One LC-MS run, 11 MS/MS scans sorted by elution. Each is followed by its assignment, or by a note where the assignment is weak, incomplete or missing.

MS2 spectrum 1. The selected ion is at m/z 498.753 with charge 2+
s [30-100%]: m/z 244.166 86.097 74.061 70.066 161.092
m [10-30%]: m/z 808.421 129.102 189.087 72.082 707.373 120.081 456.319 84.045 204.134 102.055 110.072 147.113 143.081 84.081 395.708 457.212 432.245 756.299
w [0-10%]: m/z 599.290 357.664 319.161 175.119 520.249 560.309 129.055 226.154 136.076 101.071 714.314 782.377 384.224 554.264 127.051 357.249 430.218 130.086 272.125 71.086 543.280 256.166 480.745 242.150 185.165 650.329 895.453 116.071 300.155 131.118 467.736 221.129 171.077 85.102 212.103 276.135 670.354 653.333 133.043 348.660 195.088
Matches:
1) TSTFQIN(+0.98)GK 0.99
Molecular formula: C43H69N11O16; Backbone bonds with an ion: 8 of 8; Precursor neutral mass: 995.491 Da
Fragment ions: 147.113 = y(1) +K, 204.134 = y(2) +G, 319.161 = y(3) +N(+0.98), 432.245 = y(4) +I, 560.309 = y(5) +Q, 707.373 = y(6) +F, 808.421 = y(7) +T, 895.453 = y(8) +S, 189.087 = b(2) +TS, 129.102 = y(1)-H2O, 130.086 = y(1)-NH3, 543.280 = y(5)-NH3, 395.708 = y(7)-H2O++, 171.077 = b(2)-H2O, 272.125 = b(3)-H2O, 74.061 = a(1), 161.092 = a(2), 84.045 = imm(Q-NH3), 84.081 = imm(K-NH3), 86.097 = imm(L/I), 101.071 = imm(Q), 120.081 = imm(F)

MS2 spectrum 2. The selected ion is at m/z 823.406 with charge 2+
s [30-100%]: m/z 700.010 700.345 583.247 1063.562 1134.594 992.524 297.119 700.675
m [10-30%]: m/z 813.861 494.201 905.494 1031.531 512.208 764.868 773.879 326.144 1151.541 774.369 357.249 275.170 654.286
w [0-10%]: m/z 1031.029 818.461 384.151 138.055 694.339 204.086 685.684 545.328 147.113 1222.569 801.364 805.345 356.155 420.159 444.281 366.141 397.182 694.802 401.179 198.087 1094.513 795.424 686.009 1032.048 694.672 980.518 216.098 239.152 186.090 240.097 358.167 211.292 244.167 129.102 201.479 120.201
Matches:
1) (-17.03)-QGQSQAASSSSVTSPIK 0.99
Molecular formula: C67H112N20O28; Backbone bonds with an ion: 11 of 16; Precursor neutral mass: 1644.797 Da
Fragment ions: 147.113 = y(1) +K, 357.249 = y(3) +PI, 444.281 = y(4) +S, 545.328 = y(5) +T, 818.461 = y(8) +SSV, 905.494 = y(9) +S, 992.524 = y(10) +S, 1063.562 = y(11) +A, 1134.594 = y(12) +A, 297.119 = b(3) +(-17.03)-QGQ, 384.151 = b(4) +S, 512.208 = b(5) +Q, 583.247 = b(6) +A, 654.286 = b(7) +A, 129.102 = y(1)-H2O, 366.141 = b(4)-H2O, 494.201 = b(5)-H2O, 356.155 = a(4), 198.087 = internal-QS-H2O, 216.098 = internal-QS, 401.179 = internal-GQSQ

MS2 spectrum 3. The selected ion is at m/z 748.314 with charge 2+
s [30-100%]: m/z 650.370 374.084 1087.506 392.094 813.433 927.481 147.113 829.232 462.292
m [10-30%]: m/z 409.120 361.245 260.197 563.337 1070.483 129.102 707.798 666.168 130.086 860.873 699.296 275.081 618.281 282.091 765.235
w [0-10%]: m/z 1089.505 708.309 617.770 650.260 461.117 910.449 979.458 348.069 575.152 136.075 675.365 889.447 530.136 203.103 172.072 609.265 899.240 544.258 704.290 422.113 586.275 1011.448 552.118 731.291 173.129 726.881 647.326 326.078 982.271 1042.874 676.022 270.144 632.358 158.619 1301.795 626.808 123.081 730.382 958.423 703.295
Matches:
1) C(+57.02)TM(+15.99)C(+57.02)NYSTTTLK 0.99
Molecular formula: C59H98N16O23S3; Backbone bonds with an ion: 10 of 11; Precursor neutral mass: 1494.613 Da
Fragment ions: 147.113 = y(1) +K, 260.197 = y(2) +L, 361.245 = y(3) +T, 462.292 = y(4) +T, 563.337 = y(5) +T, 650.370 = y(6) +S, 813.433 = y(7) +Y, 927.481 = y(8) +N, 1087.506 = y(9) +C(+57.02), 544.258 = y(9)++, 617.770 = y(10)++ +M(+15.99), 409.120 = b(3) +C(+57.02)TM(+15.99), 129.102 = y(1)-H2O, 130.086 = y(1)-NH3, 632.358 = y(6)-H2O, 910.449 = y(8)-NH3, 1070.483 = y(9)-NH3, 609.265 = y(10)-NH3++, 666.168 = b(5)-NH3, 829.232 = b(6)-NH3, 203.103 = internal-TT, 275.081 = internal-C(+57.02)N, 422.113 = internal-M(+15.99)C(+57.02)N, 136.075 = imm(Y)

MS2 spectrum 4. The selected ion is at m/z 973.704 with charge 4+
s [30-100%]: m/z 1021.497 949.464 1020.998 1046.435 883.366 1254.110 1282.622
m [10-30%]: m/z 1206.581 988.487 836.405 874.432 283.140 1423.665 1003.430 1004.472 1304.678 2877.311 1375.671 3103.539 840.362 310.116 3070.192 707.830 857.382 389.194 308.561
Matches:
1) (+43.01)-HEPYGQQYPGQGPPSGQPPYGGHQPGLYPQQPNYK 0.90
Molecular formula: C176H243N49O53; Backbone bonds with an ion: 9 of 34; Precursor neutral mass: 3890.787 Da
Fragment ions: 389.194 = y(6)++, 874.432 = y(7) +P, 1304.678 = y(11), 1020.998 = y(18)++, 1254.110 = y(23)++, 836.405 = y(23)+++, 1282.622 = y(24)++ +G, 1423.665 = y(27)++ +PGQ, 949.464 = y(27)+++, 310.116 = b(2) +(+43.01)-HE, 883.366 = b(7), 1046.435 = b(8) +Y, 283.140 = internal-PGQ, 1021.497 = y(18)++ 13C

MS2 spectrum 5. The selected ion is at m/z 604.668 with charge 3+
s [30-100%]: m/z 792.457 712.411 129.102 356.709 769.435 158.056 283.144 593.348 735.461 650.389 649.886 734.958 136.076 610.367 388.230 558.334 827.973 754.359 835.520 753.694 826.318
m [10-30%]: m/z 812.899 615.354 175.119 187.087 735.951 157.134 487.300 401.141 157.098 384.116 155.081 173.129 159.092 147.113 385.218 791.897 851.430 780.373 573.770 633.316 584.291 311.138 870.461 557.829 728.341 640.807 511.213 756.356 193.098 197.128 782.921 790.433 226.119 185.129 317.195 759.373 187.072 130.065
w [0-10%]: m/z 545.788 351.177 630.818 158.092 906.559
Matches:
1) (+43.01)-NADGLIAHAAPKPPQLR 0.99
Molecular formula: C79H130N26O23; Backbone bonds with an ion: 10 of 16; Precursor neutral mass: 1810.982 Da
Fragment ions: 175.119 = y(1) +R, 610.367 = y(5), 835.520 = y(7) +PK, 906.559 = y(8) +A, 557.829 = y(10)++ +HA, 593.348 = y(11)++ +A, 649.886 = y(12)++ +I, 792.457 = y(15)++ +DGL, 827.973 = y(16)++ +A, 158.056 = b(1) +(+43.01)-N, 401.141 = b(4) +ADG, 158.092 = y(1)-NH3, 384.116 = b(4)-NH3, 351.177 = internal-AHAA, 650.389 = y(12)++ 13C
Likely also present: FYEAGEELTGPGAVAAAR [z=3] - 311.138 = b(2), 317.195 = y(3), 388.230 = y(4), 487.300 = y(5), 558.334 = y(6), 615.354 = y(7), 712.411 = y(8), 769.435 = y(9)

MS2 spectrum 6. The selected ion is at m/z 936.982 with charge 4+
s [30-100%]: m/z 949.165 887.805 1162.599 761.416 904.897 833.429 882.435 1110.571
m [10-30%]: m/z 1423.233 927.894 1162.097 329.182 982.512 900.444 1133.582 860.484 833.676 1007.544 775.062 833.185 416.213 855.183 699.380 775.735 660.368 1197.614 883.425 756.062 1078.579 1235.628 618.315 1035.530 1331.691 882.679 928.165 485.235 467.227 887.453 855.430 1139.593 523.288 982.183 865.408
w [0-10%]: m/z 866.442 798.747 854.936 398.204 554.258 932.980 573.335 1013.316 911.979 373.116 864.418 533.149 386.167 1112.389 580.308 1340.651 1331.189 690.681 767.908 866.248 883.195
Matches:
1) TVQSPNSSVPSPGLAGPVTM(+15.99)TSVHPPIRSPSASSVGSR 0.90
Molecular formula: C158H262N48O55S; Backbone bonds with an ion: 11 of 37; Precursor neutral mass: 3743.899 Da
Fragment ions: 699.380 = y(14)++, 767.908 = y(15)++ +H, 1035.530 = y(20)++, 690.681 = y(20)+++, 1133.582 = y(22)++ +PV, 756.062 = y(22)+++, 1162.097 = y(23)++ +G, 775.062 = y(23)+++, 1197.614 = y(24)++ +A, 798.747 = y(24)+++, 1331.189 = y(27)++ +PGL, 887.805 = y(27)+++, 1423.233 = y(29)++ +PS, 949.165 = y(29)+++, 982.183 = y(30)+++ +V, 1110.571 = y(34)+++, 1139.593 = y(35)+++ +S, 854.936 = y(35)++++, 329.182 = b(3) +TVQ, 416.213 = b(4) +S, 900.444 = b(9), 398.204 = b(4)-H2O, 882.435 = b(9)-H2O, 883.425 = b(9)-NH3, 386.167 = internal-SPNS, 485.235 = internal-PNSSV, 523.288 = internal-PSPGLA, 855.183 = y(35)++++ 13C, 855.430 = y(35)++++ 13C2, 982.512 = y(30)+++ 13C, 1162.599 = y(23)++ 13C, 1331.691 = y(27)++ 13C

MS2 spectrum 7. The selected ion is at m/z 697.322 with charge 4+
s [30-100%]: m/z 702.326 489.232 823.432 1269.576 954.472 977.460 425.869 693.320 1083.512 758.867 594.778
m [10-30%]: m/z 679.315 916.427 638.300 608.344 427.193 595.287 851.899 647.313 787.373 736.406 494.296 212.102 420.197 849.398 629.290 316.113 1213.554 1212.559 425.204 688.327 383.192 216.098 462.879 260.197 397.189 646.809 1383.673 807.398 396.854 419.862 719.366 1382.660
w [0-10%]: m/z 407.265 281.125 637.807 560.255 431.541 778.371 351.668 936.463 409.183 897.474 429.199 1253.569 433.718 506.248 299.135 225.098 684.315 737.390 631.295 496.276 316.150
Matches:
1) HSTPHAAFQPNSQIGEEMSQNSFIK picked at isotope +1 0.90
Molecular formula: C120H181N35O40S; Backbone bonds with an ion: 20 of 24; Precursor neutral mass: 2785.259 Da (M+1 peak)
Fragment ions: 260.197 = y(2) +IK, 407.265 = y(3) +F, 494.296 = y(4) +S, 608.344 = y(5) +N, 736.406 = y(6) +Q, 823.432 = y(7) +S, 954.472 = y(8) +M, 1083.512 = y(9) +E, 1212.559 = y(10) +E, 1269.576 = y(11) +G, 1382.660 = y(12) +I, 225.098 = b(2) +HS, 212.102 = b(4)++ +TP, 560.255 = b(5) +H, 631.295 = b(6) +A, 316.150 = b(6)++, 702.326 = b(7) +A, 351.668 = b(7)++, 849.398 = b(8) +F, 425.204 = b(8)++, 977.460 = b(9) +Q, 489.232 = b(9)++, 594.778 = b(11)++ +PN, 396.854 = b(11)+++, 638.300 = b(12)++ +S, 425.869 = b(12)+++, 758.867 = b(14)++ +QI, 506.248 = b(14)+++, 787.373 = b(15)++ +G, 851.899 = b(16)++ +E, 916.427 = b(17)++ +E, 719.366 = y(6)-NH3, 936.463 = y(8)-H2O, 684.315 = b(7)-H2O, 629.290 = b(12)-H2O++, 693.320 = b(13)-H2O++, 778.371 = b(15)-H2O++, 216.098 = internal-SQ, 281.125 = internal-PNS-H2O, 299.135 = internal-PNS, 316.113 = internal-GEE, 427.193 = internal-QPNS, 429.199 = internal-IGEE, 397.189 = b(11)+++ 13C, 1213.554 = y(10) 13C, 1383.673 = y(12) 13C

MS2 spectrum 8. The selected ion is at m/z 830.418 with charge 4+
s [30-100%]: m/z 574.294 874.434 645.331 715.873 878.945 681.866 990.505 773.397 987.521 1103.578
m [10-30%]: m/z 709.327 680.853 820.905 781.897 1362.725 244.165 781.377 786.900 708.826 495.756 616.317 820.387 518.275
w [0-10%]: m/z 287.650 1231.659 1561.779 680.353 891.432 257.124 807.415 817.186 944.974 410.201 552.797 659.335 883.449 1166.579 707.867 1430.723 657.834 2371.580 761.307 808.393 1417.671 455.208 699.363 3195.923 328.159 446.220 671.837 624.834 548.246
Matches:
1) LPNHDTNVVIQQAMPSPQSSSVITQAPSTNR picked at isotope +1 0.90
Molecular formula: C139H229N43O49S; Backbone bonds with an ion: 13 of 30; Precursor neutral mass: 3317.643 Da (M+1 peak)
Fragment ions: 574.294 = y(5), 287.650 = y(5)++, 645.331 = y(6) +A, 773.397 = y(7) +Q, 874.434 = y(8) +T, 987.521 = y(9) +I, 786.900 = y(15)++, 878.945 = y(17)++ +PS, 891.432 = b(8), 446.220 = b(8)++, 990.505 = b(9) +V, 495.756 = b(9)++, 1103.578 = b(10) +I, 616.317 = b(11)++ +Q, 680.353 = b(12)++ +Q, 1430.723 = b(13) +A, 715.873 = b(13)++, 1561.779 = b(14) +M, 671.837 = b(12)-NH3++, 820.905 = b(15)-H2O++, 257.124 = internal-QQ, 328.159 = internal-QQA, 410.201 = internal-PSPQ, 680.853 = b(12)++ 13C

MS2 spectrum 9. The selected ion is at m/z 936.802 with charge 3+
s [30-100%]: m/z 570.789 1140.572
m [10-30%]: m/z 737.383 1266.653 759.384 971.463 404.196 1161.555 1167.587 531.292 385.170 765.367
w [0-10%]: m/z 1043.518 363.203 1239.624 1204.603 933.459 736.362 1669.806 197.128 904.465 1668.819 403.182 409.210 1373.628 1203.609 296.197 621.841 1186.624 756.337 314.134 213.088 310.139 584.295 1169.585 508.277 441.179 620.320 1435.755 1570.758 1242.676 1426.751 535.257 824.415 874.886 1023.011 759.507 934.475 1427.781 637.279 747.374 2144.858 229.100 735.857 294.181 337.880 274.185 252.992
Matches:
1) ETTAPPPAPAPMPDPVVPPVSLQDPC(+57.02)K 0.90
Molecular formula: C125H198N30O39S2; Backbone bonds with an ion: 9 of 26; Precursor neutral mass: 2807.384 Da
Fragment ions: 404.196 = y(3) +PC(+57.02)K, 1043.518 = y(9), 1140.572 = y(10) +P, 570.789 = y(10)++, 1239.624 = y(11) +V, 620.320 = y(11)++, 1435.755 = y(13) +PV, 824.415 = y(15)++ +PD, 1203.609 = y(23)++, 403.182 = b(4), 765.367 = b(8), 933.459 = b(10) +PA, 1161.555 = b(12) +PM, 1373.628 = b(14) +PD, 1668.819 = b(17) +PVV, 213.088 = b(2)-H2O, 314.134 = b(3)-H2O, 385.170 = b(4)-H2O, 747.374 = b(8)-H2O, 737.383 = a(8), 197.128 = internal-PV, 229.100 = internal-PM, 294.181 = internal-VPP, 296.197 = internal-PVV, 310.139 = internal-PDP, 363.203 = internal-APPP, 441.179 = internal-PMPD, 508.277 = internal-PDPVV, 531.292 = internal-PPPAPA

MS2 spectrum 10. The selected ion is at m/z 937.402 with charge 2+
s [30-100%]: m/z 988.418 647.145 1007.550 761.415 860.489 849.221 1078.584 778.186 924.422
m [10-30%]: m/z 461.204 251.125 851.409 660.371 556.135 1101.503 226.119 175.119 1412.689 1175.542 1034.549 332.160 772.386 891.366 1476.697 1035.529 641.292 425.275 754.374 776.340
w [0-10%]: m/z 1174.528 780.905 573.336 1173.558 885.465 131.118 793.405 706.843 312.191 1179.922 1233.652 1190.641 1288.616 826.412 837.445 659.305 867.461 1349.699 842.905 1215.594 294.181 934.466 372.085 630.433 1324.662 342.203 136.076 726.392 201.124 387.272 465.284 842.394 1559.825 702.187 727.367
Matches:
1) C(+57.02)PDC(+57.02)DM(+15.99)AFVTSGELVR picked at isotope +1 0.80
2) C(+57.02)NDC(+57.02)N(+0.98)MAFVTSGELVR 0.05
3) none of these 0.15
Different peptides fit this precursor.
Precursor neutral mass: 1872.789 Da (M+1 peak)
Fragment ions, assuming the first: 175.119 = y(1) +R, 387.272 = y(3) +LV, 573.336 = y(5) +GE, 660.371 = y(6) +S, 761.415 = y(7) +T, 860.489 = y(8) +V, 1007.550 = y(9) +F, 1078.584 = y(10) +A, 342.203 = internal-ELV

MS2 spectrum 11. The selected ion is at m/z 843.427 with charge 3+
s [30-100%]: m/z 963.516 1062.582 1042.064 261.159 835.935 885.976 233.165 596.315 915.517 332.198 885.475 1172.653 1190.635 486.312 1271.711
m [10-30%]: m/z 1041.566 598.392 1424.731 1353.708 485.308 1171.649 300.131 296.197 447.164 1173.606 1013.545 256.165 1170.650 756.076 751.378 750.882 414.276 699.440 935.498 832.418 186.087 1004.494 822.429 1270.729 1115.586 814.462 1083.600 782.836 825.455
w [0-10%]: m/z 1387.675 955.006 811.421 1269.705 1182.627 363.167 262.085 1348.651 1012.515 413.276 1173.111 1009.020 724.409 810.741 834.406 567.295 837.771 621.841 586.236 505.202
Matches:
1) ANNM(+15.99)GVGVVGIIEC(+57.02)NFLKPTHNK 0.99
Molecular formula: C109H178N32O33S2; Backbone bonds with an ion: 11 of 22; Precursor neutral mass: 2527.259 Da
Fragment ions: 261.159 = y(2) +NK, 596.315 = y(5) +PTH, 724.409 = y(6) +K, 1387.675 = y(11), 750.882 = y(12)++ +I, 835.935 = y(14)++ +GI, 885.475 = y(15)++ +V, 963.516 = y(17)++ +GV, 1041.566 = y(19)++ +GV, 186.087 = b(2) +AN, 300.131 = b(3) +N, 447.164 = b(4) +M(+15.99), 955.006 = y(17)-NH3++, 586.236 = b(6)-NH3, 256.165 = internal-VGV, 751.378 = y(12)++ 13C, 885.976 = y(15)++ 13C, 1042.064 = y(19)++ 13C

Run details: The specimen is from Homo sapiens. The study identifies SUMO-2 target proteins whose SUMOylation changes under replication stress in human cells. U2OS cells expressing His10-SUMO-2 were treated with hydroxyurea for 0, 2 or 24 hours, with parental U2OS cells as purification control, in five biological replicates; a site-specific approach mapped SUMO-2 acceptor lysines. Experimental condition: strain: U2OS; treatment: hydroxyurea; time: 2 h; extract: His10-SUMO-2 conjugate purification (denaturing). For digestion, trypsin was used. Note that fragmentation was by HCD.